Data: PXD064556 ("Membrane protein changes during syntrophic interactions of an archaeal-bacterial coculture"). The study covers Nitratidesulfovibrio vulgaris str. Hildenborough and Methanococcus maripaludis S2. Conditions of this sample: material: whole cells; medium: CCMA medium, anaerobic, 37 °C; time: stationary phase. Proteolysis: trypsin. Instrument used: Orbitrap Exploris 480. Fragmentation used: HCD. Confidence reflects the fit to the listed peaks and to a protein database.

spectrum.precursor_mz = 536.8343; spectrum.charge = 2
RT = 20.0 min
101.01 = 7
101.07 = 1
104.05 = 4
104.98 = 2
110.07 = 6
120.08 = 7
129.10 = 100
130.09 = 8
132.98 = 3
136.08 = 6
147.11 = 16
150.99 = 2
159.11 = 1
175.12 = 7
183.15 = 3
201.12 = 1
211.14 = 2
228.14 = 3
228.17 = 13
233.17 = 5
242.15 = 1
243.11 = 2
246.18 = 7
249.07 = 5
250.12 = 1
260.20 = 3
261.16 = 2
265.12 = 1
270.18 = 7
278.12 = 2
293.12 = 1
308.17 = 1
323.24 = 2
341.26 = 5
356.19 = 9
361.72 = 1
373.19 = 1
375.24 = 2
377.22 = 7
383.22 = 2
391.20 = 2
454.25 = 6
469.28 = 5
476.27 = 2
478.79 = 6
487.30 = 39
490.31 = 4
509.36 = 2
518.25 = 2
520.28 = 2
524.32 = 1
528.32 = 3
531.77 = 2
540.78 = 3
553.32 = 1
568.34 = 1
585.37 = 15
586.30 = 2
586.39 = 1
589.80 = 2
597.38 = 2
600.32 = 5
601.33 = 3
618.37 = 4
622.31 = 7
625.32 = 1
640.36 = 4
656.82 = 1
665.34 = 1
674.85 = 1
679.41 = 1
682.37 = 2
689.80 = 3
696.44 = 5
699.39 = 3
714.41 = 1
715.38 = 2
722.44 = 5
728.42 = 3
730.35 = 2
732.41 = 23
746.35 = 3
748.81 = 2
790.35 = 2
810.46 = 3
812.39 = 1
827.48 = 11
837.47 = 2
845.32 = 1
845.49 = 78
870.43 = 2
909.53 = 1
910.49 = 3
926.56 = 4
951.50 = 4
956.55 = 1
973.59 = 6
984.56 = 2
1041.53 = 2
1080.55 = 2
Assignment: VKLNQLMVK
Probability correct: 99%
Mods: none; Error: +6.2 ppm; Explained intensity: 66%; Backbone bonds with an ion: 8 of 8; Protein: CDC48 cell division cycle protein family member (MMP0176, Q6M0U2); Measured neutral mass: 1071.654 Da; Order not fixed by the main ion series: none
Interpreted peaks: imm. Q at 101.07 | imm. M at 104.05 | y1-H2O at 129.10 | y1-NH3 at 130.09 | y1 at 147.11 | b2-NH3 at 211.14 | LN internal at 228.14 | b2 at 228.17 | QL internal at 242.15 | NQ internal at 243.11 | y2 at 246.18 | b3-H2O at 323.24 | b3 at 341.26 | LNQ internal at 356.19 | QLM internal at 373.19 | y3 at 377.22 | LNQL internal at 469.28 | y8-NH3 2+ at 478.79 | y8 2+ at 487.30 | y4 at 490.31 | precursor-NH3 2+ at 528.32 | y5 at 618.37 | b6-NH3 at 679.41 | b6 at 696.44 | y6-NH3 at 715.38 | y6 at 732.41 | b7-NH3 at 810.46 | b7 at 827.48 | y7 at 845.49 | b8-NH3 at 909.53 | b8 at 926.56 | y8 at 973.59
Probable second peptide in the scan: FLVAHMGGGVSVAAHR [z=3] - y1 at 175.12 | b2 at 261.16 | y3 at 383.22 | y4 at 454.25 | y5 at 553.32 | y6 at 640.36 | b9 at 870.43 | y10 at 910.49 | y11 at 1041.53